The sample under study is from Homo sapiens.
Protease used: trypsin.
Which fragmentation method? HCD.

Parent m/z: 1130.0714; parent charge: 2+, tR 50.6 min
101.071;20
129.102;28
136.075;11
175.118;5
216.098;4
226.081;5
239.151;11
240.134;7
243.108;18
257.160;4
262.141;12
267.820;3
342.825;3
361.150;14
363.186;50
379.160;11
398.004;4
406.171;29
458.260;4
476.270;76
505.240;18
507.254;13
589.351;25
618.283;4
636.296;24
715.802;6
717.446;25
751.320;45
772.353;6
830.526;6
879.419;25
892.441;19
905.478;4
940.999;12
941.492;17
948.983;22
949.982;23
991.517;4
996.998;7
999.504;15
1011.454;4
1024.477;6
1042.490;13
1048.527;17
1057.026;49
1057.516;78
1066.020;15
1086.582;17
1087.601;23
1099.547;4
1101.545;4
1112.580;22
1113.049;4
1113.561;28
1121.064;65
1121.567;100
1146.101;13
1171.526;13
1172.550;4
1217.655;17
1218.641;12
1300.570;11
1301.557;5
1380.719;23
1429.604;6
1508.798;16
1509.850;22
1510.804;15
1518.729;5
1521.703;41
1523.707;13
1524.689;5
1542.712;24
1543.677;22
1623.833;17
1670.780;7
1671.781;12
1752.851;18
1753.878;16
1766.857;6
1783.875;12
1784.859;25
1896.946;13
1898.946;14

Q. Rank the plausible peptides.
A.
- YSQKEDKYEEEIKILTDK, 0.99

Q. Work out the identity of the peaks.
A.
1121.567 → parent-NH3++
476.270 → y(4)
1121.064 → parent-H2O++
363.186 → y(3)
1057.026 → b(17)++
751.320 → b(6)
129.102 → y(1)-H2O
879.419 → b(7)
589.351 → y(5)
717.446 → y(6)
636.296 → b(5)
1542.712 → b(12)
1380.719 → y(11)
948.983 → b(15)++
101.071 → imm(Q)
892.441 → b(14)++
1623.833 → y(13)
1048.527 → y(17)++
1217.655 → y(10)
1508.798 → y(12)
999.504 → b(16)++
361.150 → b(3)-H2O
1171.526 → b(9)
507.254 → b(4)
1896.946 → b(15)
1042.490 → b(8)
1671.781 → b(13) 13C
940.999 → y(15)++
262.141 → y(2)
1783.875 → b(14)
379.160 → b(3)
136.075 → imm(Y)
1300.570 → b(10)
1670.780 → b(13)
830.526 → y(7)
1429.604 → b(11)
1766.857 → b(14)-NH3
1024.477 → b(8)-H2O
1524.689 → b(12)-H2O
618.283 → b(5)-H2O
216.098 → internal SQ
257.160 → internal QK
458.260 → y(4)-H2O

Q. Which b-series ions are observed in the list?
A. b3, b4, b5, b6, b7, b8, b9, b10, b11, b12, b13, b14, b15, b16 and b17.

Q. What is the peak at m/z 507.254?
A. The signal at m/z 507.254 is annotated b(4): the first 4 residues (YSQK), charge 1+.

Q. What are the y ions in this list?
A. y2, y3, y4, y5, y6, y7, y10, y11, y12, y13, y15 and y17.

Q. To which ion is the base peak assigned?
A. For m/z 1121.567, the assignment is parent-NH3++: the whole peptide after loss of ammonia.